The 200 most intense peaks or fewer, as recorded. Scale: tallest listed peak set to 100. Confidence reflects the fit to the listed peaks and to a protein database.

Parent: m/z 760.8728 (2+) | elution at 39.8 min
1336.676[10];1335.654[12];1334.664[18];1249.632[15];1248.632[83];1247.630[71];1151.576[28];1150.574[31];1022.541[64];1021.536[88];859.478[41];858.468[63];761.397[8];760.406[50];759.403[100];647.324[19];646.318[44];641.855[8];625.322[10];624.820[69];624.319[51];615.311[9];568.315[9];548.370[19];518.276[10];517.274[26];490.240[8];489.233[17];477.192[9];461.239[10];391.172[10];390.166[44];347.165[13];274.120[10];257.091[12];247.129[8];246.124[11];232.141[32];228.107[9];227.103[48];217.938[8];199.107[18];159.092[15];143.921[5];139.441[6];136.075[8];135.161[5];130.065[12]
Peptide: WSPEYVIEAVDGR
Posterior probability: 99%
Modifications: none | Chemical formula: C69H101N17O22 | Cleavages seen: 9 of 12 | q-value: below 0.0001 | Protein match: tRNA pseudouridine synthase A (truA, A0A0D8FX01) | Location: 222-234 | Protein's organism: Ferrimicrobium acidiphilum | Measured neutral mass: 1519.731 Da
Assignments: 136.075 Y immonium, 159.092 W immonium, 199.107 int. PE-CO, 227.103 int. PE, 228.107 int. PE iso1, 232.141 y2, 246.124 a2, 274.120 b2, 347.165 y3, 390.166 int. PEY, 391.172 int. PEY iso1, 489.233 int. PEYV, 490.240 int. PEYV iso1, 517.274 y5, 518.276 y5 iso1, 615.311 y11-H2O 2+, 624.319 y11 2+, 624.820 y11 2+ iso1, 625.322 y11 2+ iso2, 646.318 y6, 647.324 y6 iso1, 858.468 y8, 859.478 y8 iso1, 1021.536 y9, 1022.541 y9 iso1, 1150.574 y10, 1151.576 y10 iso1, 1247.630 y11, 1248.632 y11 iso1, 1249.632 y11 iso2, 1334.664 y12

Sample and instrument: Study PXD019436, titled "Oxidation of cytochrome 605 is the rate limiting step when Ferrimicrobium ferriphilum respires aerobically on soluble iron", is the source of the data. Source organism: Ferrimicrobium acidiphilum DSM 19497. The peptides come from proteins digested with trypsin. Fragment spectra were generated by HCD and measured on Orbitrap Fusion.